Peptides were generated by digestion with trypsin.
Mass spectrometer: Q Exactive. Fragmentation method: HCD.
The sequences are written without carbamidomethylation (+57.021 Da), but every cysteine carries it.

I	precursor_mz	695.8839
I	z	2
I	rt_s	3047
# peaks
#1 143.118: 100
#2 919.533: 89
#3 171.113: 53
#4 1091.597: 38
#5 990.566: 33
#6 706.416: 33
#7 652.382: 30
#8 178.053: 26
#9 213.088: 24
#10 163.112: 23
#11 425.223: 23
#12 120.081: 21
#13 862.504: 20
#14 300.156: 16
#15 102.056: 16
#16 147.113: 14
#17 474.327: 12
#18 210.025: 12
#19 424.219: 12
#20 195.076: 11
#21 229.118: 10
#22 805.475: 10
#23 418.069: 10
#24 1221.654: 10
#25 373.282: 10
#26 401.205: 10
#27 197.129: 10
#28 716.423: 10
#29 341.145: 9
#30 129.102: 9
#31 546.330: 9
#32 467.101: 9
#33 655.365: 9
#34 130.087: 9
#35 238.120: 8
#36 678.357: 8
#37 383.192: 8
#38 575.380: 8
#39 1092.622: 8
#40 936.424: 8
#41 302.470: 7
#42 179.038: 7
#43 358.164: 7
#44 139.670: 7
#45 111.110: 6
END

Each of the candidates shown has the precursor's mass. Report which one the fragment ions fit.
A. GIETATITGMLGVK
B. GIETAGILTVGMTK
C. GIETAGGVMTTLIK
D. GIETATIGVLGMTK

C - GIETAGGVMTTLIK. How many b and y ions match? 7 for A, 8 for B, 13 for C and 7 for D.

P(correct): 0.99
Peak annotations:
143.118 → a2
919.533 → y9
171.113 → b2
1091.597 → y11
990.566 → y10
706.416 → y6
862.504 → y8
300.156 → b3
102.056 → imm. E
147.113 → y1
474.327 → y4
805.475 → y7
373.282 → y3
401.205 → b4
129.102 → y1-18
130.087 → y1-17
383.192 → b4-18
575.380 → y5